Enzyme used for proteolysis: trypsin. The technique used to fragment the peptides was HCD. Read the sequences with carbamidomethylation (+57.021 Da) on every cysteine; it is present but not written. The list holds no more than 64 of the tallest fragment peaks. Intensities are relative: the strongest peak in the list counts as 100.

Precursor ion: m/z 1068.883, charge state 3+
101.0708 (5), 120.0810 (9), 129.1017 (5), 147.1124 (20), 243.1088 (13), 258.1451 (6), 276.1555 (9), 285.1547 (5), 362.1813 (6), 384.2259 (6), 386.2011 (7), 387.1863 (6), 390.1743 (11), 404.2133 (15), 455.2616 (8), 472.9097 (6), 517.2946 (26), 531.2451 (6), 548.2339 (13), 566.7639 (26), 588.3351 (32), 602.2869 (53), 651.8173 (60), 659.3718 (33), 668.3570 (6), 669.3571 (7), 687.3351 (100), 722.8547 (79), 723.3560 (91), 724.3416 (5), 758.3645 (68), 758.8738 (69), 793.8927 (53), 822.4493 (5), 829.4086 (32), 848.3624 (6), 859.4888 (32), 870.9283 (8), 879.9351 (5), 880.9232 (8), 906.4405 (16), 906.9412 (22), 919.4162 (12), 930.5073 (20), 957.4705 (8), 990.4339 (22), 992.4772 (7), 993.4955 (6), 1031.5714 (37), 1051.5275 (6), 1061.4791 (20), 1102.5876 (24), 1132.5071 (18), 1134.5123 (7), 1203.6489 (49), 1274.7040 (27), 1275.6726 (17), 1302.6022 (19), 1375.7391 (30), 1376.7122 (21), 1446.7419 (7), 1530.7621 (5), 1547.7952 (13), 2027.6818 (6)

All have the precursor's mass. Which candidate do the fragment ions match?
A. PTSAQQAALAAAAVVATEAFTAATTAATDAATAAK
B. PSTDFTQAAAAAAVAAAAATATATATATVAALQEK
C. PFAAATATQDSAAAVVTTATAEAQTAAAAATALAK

Candidate B. Matching b and y ions: 1 for A, 18 for B and 3 for C.

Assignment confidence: 99%
Annotated peaks: [(1203.6489, "y12"), (1031.5714, "y10"), (659.3718, "y6"), (588.3351, "y5"), (859.4888, "y8"), (1375.7391, "y14"), (1274.7040, "y13"), (517.2946, "y4"), (990.4339, "b10"), (147.1124, "y1"), (930.5073, "y9"), (1061.4791, "b11"), (1132.5071, "b12"), (404.2133, "y3"), (548.2339, "b5"), (919.4162, "b9"), (120.0810, "Imm-F"), (276.1555, "y2"), (386.2011, "y3-H2O"), (848.3624, "b8"), (384.2259, "int. AALQ"), (258.1451, "a3"), (387.1863, "y3-NH3"), (285.1547, "int. AAAA"), (101.0708, "Imm-Q"), (129.1017, "y1-H2O")]